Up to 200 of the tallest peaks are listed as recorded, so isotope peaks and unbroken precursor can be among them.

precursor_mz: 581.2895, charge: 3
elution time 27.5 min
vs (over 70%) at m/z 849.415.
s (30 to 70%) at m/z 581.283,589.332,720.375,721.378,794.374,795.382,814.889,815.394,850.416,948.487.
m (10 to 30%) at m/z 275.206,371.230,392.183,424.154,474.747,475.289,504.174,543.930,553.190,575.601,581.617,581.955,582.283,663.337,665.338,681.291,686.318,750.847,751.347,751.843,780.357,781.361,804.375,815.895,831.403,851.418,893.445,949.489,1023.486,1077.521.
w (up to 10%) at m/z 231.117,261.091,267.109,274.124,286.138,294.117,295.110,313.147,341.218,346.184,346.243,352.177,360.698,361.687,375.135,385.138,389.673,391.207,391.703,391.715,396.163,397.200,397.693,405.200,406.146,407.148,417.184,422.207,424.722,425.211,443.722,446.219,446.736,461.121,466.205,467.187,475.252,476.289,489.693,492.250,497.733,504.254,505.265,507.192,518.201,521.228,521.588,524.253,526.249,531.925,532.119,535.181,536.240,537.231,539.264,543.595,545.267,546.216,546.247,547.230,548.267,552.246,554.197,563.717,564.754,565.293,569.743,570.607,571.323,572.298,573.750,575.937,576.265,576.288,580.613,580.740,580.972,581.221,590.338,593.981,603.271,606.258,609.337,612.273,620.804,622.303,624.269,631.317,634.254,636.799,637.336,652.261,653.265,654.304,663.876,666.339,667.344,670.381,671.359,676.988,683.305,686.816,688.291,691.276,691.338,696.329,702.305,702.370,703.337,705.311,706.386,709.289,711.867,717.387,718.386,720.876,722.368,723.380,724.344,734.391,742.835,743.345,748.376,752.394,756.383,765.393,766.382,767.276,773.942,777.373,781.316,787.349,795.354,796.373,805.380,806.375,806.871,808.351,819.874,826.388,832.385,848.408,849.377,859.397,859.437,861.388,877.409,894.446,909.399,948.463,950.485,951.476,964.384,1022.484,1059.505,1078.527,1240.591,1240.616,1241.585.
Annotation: 275.206 (y2); 346.243 (y3); 475.289 (y4); 589.332 (y5); 720.375 (y6); 849.415 (y7); 425.211 (y7^2); 948.487 (y8); 474.747 (y8^2); 1077.521 (y9); 539.264 (y9^2); 1240.591 (y10); 620.804 (y10^2); 686.318 (y11^2); 750.847 (y12^2); 814.889 (y13^2); 543.595 (y13^3); 371.230 (b3); 665.338 (b5); 794.374 (b6); 397.693 (b6^2); 893.445 (b7); 1022.484 (b8); 571.323 (y5-18); 572.298 (y5-17); 702.370 (y6-18); 703.337 (y6-17); 352.177 (y6-17^2); 831.403 (y7-18); 832.385 (y7-17); 1059.505 (y9-18); 637.336 (a5); 766.382 (a6); 261.091 (EM internal); 295.110 (MY internal); 375.135 (EMN internal); 392.183 (YEV internal); 406.146 (EMY-18 internal); 424.154 (EMY internal); 504.174 (EMNE internal); 521.228 (YEVE internal); 552.246 (KEMY internal); 475.252 (y8^2+i); 476.289 (y4+i); 543.930 (y13^3+i); 590.338 (y5+i); 666.339 (b5+i); 667.344 (b5+2i); 686.816 (y11^2+i); 721.378 (y6+i); 751.347 (y12^2+i); 751.843 (y12^2+2i); 795.382 (b6+i); 815.394 (y13^2+i); 815.895 (y13^2+2i); 850.416 (y7+i); 851.418 (y7+2i); 894.446 (b7+i); 949.489 (y8+i); 950.485 (y8+2i); 1023.486 (b8+i); 1078.527 (y9+i); 1241.585 (y10+i)
Best match: IKEMYEVEMNEAKK (99%)
Mods: none
Intensity explained: 56%
Bond coverage: 12 of 13
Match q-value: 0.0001
Observed mass: 1740.847 Da

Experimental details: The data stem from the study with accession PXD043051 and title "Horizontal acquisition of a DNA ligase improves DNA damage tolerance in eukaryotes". This one is from Adineta vaga. The sample: material: whole animal soluble protein extract. Protein digestion was performed with trypsin. These spectra were measured on timsTOF Pro.